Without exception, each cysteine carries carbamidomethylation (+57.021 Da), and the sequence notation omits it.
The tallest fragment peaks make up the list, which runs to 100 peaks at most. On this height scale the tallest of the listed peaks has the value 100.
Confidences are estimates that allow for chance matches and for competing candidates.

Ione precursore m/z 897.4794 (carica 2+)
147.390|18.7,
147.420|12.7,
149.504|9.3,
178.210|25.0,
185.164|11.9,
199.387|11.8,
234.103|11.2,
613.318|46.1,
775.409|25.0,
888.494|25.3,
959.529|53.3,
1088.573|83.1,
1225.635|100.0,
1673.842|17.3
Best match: LVEAGVHEALAVSSAGGAR (0.90)
Modifications: none
Molecular formula: C76H128N24O26
Calculated monoisotopic mass: 1792.9432 Da
Precursor error: +0.6 ppm
Source protein: Rapamycin-insensitive companion of mTOR (LOC113494981, A0A7E5VM20)
Precursor neutral mass: 1792.944 Da
Ions assigned:
* 185.164 = a2
* 613.318 = y13²⁺
* 775.409 = y9
* 888.494 = y10
* 959.529 = y11
* 1088.573 = y12
* 1225.635 = y13

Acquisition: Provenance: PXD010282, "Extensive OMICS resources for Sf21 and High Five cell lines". Species listed for the study: Spodoptera frugiperda and Trichoplusia ni. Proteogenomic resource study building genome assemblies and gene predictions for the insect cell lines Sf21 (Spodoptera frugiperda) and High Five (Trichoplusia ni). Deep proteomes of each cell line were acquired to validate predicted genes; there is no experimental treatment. Recorded for this sample: strain: High Five; material: cells; extract: tryptic peptides, high pH reversed-phase prefractionated; method: MaxQuant Andromeda peak list, HCD FTMS. Proteins were subjected to digestion with trypsin. Fragment m/z values are singly charged equivalents where a charge could be assigned, and as recorded otherwise.